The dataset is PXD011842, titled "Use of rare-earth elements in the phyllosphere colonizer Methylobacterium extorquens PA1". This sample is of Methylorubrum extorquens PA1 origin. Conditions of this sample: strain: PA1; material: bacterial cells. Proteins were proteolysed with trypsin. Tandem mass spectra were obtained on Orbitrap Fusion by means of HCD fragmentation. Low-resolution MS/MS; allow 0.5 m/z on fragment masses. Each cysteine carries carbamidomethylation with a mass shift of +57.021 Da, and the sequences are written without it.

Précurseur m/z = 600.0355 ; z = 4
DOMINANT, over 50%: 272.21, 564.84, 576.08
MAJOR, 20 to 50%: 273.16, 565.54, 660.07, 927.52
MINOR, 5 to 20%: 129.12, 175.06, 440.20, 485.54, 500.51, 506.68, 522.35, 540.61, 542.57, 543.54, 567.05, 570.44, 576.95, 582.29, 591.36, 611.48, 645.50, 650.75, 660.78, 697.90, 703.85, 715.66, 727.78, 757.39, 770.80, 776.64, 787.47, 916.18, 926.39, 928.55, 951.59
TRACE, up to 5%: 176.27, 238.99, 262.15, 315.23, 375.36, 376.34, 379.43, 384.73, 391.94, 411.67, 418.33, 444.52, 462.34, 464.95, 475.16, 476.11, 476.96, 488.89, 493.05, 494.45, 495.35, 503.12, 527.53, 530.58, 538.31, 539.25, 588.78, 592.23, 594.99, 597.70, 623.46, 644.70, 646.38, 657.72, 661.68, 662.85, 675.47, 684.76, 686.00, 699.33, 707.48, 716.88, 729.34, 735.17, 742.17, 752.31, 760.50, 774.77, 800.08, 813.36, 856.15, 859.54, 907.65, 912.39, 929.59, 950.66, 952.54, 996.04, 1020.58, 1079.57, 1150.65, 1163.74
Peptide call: AGAETHPTGEQPAPGHSQPEGVSR
Match confidence: very high, 99%
Alternatives: -
Molecular formula: C99H153N33O37
Theoretical neutral mass: 2396.1105 Da
Precursor error: +1.0 ppm
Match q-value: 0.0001
Measured neutral mass: 2396.113 Da
Residues the ladder does not order: A1-G2, A3-H6, P7-Q11, P14-H16, Q18-P19, G21-V22
Assignments: 129.12 [b2]; 175.06 [y1]; 262.15 [y2]; 418.33 [y4]; 440.20 [y13+++]; 542.57 [b17+++]; 567.05 [b6]; 576.08 [y11++]; 611.48 [y12++]; 660.07 [y13++]; 660.78 [b20+++]; 859.54 [y8]; 916.18 [y18++]; 926.39 [b19++]; 1079.57 [b11]; 1150.65 [y11]